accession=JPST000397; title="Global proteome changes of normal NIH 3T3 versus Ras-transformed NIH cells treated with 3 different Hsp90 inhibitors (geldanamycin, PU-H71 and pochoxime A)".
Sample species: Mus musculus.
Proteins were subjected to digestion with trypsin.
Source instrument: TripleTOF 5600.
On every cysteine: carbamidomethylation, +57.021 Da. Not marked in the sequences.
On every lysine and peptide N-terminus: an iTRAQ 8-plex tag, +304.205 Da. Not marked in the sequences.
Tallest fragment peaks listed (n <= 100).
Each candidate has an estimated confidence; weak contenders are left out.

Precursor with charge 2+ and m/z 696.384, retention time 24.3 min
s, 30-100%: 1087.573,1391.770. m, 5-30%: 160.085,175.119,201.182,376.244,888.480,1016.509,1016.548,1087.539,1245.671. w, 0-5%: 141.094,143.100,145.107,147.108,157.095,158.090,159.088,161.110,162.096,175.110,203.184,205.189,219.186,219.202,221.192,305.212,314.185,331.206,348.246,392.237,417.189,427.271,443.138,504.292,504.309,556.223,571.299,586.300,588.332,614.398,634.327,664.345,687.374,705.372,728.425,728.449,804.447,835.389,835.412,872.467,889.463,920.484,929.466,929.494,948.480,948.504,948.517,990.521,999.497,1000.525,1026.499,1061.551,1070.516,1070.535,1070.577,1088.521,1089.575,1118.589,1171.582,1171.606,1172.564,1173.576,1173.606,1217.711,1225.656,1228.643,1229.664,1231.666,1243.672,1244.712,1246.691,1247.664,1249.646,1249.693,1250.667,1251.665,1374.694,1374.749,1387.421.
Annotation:
* 158.090 = y1-NH3
* 175.119 = y1
* 305.212 = cleaved tag
* 314.185 = y3-NH3
* 331.206 = y3
* 376.244 = b1
* 427.271 = y4-NH3
* 504.309 = b2
* 614.398 = y6
* 664.345 = b3
* 687.374 = precursor-H2O++
* 728.449 = y8
* 835.412 = b6
* 888.480 = y9
* 948.480 = b7
* 999.497 = y10-NH3
* 1016.548 = y10
* 1061.551 = b8
* 1118.589 = b9
* 1391.770 = precursor
Assignment: AQCGGGLLGVR [99%]
Modified residues: only the fixed ones
Molecular formula: C51[13C]7H102N19[15N]O17S
Cleavages seen: 9 of 10
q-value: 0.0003
Protein match: Versican core protein (Vcan, Q62059)
Position in protein: 313-323
Taxon: Mus musculus
Measured neutral mass: 1390.753 Da
Residues whose order the peaks leave open: none